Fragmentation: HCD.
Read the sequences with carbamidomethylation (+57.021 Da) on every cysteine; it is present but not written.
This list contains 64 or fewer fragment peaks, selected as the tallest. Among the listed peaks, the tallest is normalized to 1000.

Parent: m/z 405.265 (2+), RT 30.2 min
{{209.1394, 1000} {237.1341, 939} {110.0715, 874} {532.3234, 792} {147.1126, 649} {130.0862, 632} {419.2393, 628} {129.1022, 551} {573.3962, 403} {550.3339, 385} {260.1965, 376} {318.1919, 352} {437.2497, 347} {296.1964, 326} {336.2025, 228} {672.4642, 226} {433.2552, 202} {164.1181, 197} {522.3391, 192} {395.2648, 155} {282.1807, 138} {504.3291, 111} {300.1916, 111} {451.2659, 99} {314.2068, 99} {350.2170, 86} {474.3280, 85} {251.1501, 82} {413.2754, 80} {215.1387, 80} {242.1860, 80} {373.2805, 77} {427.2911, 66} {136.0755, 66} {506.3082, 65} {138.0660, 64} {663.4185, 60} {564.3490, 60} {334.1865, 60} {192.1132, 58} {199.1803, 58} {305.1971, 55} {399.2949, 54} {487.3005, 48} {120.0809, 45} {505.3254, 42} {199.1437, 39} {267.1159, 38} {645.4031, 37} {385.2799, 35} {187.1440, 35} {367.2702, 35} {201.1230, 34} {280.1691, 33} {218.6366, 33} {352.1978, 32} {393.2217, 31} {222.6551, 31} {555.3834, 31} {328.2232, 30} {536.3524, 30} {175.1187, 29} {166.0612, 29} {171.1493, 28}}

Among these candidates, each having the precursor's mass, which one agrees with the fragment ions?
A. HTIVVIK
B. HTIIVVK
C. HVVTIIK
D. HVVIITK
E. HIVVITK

C

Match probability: 0.99
Fragment assignments:
- 110.0715: immonium H
- 129.1022: y1-18
- 130.0862: y1-17
- 147.1126: y1
- 171.1493: int(VV-28)
- 187.1440: int(TI-28)
- 199.1437: int(VV)
- 201.1230: int(VT)
- 209.1394: a2
- 215.1387: int(TI)
- 237.1341: b2
- 242.1860: y2-18
- 260.1965: y2
- 282.1807: int(VVT-18)
- 296.1964: int(VTI-18)
- 300.1916: int(VVT)
- 314.2068: int(VTI)
- 318.1919: b3-18
- 328.2232: y6-17^2
- 336.2025: b3
- 373.2805: y3
- 413.2754: int(VVTI)
- 419.2393: b4-18
- 427.2911: int(VTII)
- 437.2497: b4
- 474.3280: y4
- 522.3391: a5
- 532.3234: b5-18
- 550.3339: b5
- 555.3834: y5-18
- 573.3962: y5
- 645.4031: b6-18
- 663.4185: b6
- 672.4642: y6